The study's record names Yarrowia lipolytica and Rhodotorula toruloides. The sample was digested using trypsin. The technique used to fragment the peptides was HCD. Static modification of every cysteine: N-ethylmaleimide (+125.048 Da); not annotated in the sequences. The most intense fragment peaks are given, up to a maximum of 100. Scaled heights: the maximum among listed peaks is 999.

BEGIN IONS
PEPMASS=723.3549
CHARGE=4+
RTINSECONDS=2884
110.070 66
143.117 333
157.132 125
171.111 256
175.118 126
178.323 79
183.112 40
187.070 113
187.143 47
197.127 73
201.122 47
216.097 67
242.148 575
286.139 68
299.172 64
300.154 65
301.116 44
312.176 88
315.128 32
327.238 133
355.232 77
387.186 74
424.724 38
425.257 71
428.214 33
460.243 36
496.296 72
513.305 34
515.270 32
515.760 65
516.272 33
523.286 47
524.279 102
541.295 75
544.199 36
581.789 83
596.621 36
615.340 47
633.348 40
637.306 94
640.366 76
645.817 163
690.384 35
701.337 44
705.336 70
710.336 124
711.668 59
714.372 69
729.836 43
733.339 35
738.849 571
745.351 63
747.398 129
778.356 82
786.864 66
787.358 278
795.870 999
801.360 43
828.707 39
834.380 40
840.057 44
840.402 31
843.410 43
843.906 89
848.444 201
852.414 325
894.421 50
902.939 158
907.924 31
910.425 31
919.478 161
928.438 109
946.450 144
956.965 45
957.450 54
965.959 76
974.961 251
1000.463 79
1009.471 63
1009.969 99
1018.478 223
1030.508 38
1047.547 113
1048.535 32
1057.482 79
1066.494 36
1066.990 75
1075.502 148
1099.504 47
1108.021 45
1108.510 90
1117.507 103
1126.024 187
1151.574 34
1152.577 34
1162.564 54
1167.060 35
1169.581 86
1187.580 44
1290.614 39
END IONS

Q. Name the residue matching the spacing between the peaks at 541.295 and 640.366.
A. That is a gap of 99.071, so it matches valine (V) (residue mass 99.068).

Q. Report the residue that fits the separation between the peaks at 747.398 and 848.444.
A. The residue matching the gap of 101.046 is threonine (T), residue mass 101.048.

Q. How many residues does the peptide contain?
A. 29 residues.

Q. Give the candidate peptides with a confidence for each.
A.
1) GLAIGEVTNSGSTLNGEQDQATGGHALHR 99%

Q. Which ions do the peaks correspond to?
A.
- y1, 175.12
- y2, 312.18
- y3, 425.26
- y4, 496.30
- y5, 633.35
- y6, 690.38
- y7, 747.40
- y8, 848.44
- y8++, 424.72
- y9, 919.48
- y9++, 460.24
- y10, 1047.55
- y10++, 524.28
- y11, 1162.56
- y11++, 581.79
- y12, 1290.61
- y12++, 645.82
- y13++, 710.34
- y14++, 738.85
- y15++, 795.87
- y16++, 852.41
- y17++, 902.94
- y18++, 946.45
- y19++, 974.96
- y20++, 1018.48
- y21++, 1075.50
- y22++, 1126.02
- b2, 171.11
- b3, 242.15
- b4, 355.23
- b6, 541.30
- b7, 640.37
- b13, 1187.58
- y10-NH3, 1030.51
- y10-H2O++, 515.27
- y10-NH3++, 515.76
- y12-NH3++, 637.31
- y13-H2O++, 701.34
- y14-H2O++, 729.84
- y15-H2O++, 786.86
- y15-NH3++, 787.36
- y16-H2O++, 843.41
- y16-NH3++, 843.91
- y17-NH3++, 894.42
- y19-H2O++, 965.96
- y20-H2O++, 1009.47
- y20-NH3++, 1009.97
- y21-H2O++, 1066.49
- y21-NH3++, 1066.99
- y22-NH3++, 1117.51
- y23-NH3++, 1167.06
- b6-H2O, 523.29
- b13-H2O, 1169.58
- a2, 143.12
- a4, 327.24
- a6, 513.31
- internal VT-H2O, 183.11
- internal GE, 187.07
- internal VT, 201.12
- internal TN, 216.10
- internal GEV, 286.14
- internal IGE, 300.15
- internal GEQ, 315.13
- internal GEVT, 387.19
- H immonium, 110.07

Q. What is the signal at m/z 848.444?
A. The ion y8 gives the peak at m/z 848.444; it corresponds to the last 8 residues (TGGHALHR), charge 1+.

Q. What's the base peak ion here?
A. It is y15++ at m/z 795.870: the last 15 residues (NGEQDQATGGHALHR), charge 2+.

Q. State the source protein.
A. BY PROTMAP: gi|472587362|gb|EMS24861.1| cellular morphogenesis-related protein [Rhodosporidium toruloides NP11] gi|647401291|emb|CDR47422.1| RHTO0S14e03532g1_1 [Rhodosporidium toruloides] (FGENESH: predicted gene_2.645, A0A0K3CAP3, Rhodotorula toruloides), residues 710 to 738 (other genes whose proteins hold it: 1).